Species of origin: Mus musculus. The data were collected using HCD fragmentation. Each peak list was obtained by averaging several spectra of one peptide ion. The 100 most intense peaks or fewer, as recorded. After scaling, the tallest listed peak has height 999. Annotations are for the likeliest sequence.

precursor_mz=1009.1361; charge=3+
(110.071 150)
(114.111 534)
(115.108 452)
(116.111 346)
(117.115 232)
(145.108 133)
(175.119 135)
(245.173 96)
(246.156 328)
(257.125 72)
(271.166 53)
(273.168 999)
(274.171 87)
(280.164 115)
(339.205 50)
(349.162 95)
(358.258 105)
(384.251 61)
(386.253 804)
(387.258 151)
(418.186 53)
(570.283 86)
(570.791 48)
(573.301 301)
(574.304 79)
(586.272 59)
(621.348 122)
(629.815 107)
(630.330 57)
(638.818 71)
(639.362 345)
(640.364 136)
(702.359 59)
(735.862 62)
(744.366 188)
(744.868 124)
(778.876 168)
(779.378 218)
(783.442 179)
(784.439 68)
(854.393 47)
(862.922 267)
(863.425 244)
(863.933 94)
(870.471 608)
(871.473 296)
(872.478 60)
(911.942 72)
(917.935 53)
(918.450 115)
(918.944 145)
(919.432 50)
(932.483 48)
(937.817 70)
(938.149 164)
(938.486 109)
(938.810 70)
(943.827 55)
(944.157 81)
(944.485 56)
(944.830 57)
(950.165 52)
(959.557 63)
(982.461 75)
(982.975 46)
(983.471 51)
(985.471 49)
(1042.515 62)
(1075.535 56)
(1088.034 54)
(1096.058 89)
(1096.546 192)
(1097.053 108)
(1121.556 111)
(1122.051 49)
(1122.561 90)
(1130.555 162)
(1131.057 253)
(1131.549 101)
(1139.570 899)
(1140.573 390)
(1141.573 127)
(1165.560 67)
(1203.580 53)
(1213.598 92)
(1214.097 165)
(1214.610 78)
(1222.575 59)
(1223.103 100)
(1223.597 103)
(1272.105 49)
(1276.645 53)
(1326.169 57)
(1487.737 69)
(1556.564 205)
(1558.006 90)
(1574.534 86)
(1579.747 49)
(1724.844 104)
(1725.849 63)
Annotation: [(175.119, "y1+"), (246.156, "y2+"), (573.301, "y5+"), (783.442, "y7+"), (870.471, "y8+"), (1042.515, "y10+"), (1139.570, "y11+"), (570.283, "y11++"), (1276.645, "y12+"), (638.818, "y12++"), (1487.737, "y14+"), (744.366, "y14++"), (273.168, "b1+"), (386.253, "b2+"), (1075.535, "b8+"), (1203.580, "b9+"), (1121.556, "y11-H2O+"), (629.815, "y12-H2O++"), (735.862, "y14-NH3++"), (778.876, "y15-H3PO4++"), (854.393, "y16-H2O++"), (1724.844, "y17-H3PO4+"), (862.922, "y17-H3PO4++"), (1096.058, "y21-H3PO4++"), (639.362, "b5-H3PO4+"), (245.173, "a1+"), (358.258, "a2+"), (257.125, "QQ internal"), (339.205, "PLQ internal"), (349.162, "PNH internal"), (110.071, "Imm-H"), (145.108, "cleaved tag"), (114.111, "reporter ion"), (115.108, "reporter ion"), (116.111, "reporter ion"), (117.115, "reporter ion"), (274.171, "b1+ M+1"), (387.258, "b2+ M+1"), (570.791, "y11++ M+1"), (574.304, "y5+ M+1"), (640.364, "b5-H3PO4+ M+1"), (744.868, "y14++ M+1"), (779.378, "y15-H3PO4++ M+1"), (784.439, "y7+ M+1"), (863.425, "y17-H3PO4++ M+1"), (863.933, "y17-H3PO4++ M+2"), (871.473, "y8+ M+1"), (872.478, "y8+ M+2"), (1096.546, "y21-H3PO4++ M+1"), (1097.053, "y21-H3PO4++ M+2"), (1122.561, "y11-H2O+ M+1"), (1140.573, "y11+ M+1"), (1141.573, "y11+ M+2"), (1725.849, "y17-H3PO4+ M+1")]
Top hit: [iTRAQ4plex]-QIPSS[Phospho]PLQQPAS[Phospho]PNHPGDSPLPTEAR (prob. 0.90); alternatively [iTRAQ4plex]-QIPS[Phospho]SPLQQPAS[Phospho]PNHPGDSPLPTEAR (prob. 0.05)
Localization is not certain.
Mods: an iTRAQ 4-plex tag on the N-terminus, phosphorylation on S5 and phosphorylation on S12
Chemical formula: C121[13C]3H199N36[15N]O47P2
Theoretical neutral mass: 3024.3865 Da
Bond coverage: 13 of 25
Protein: Supervillin (Svil, Q8K4L3)
Protein positions: 230-255
Order not shown by the fragments: P3-Q8, P10-S12, P13-N14, G17-D18, P20-L21, P22-E24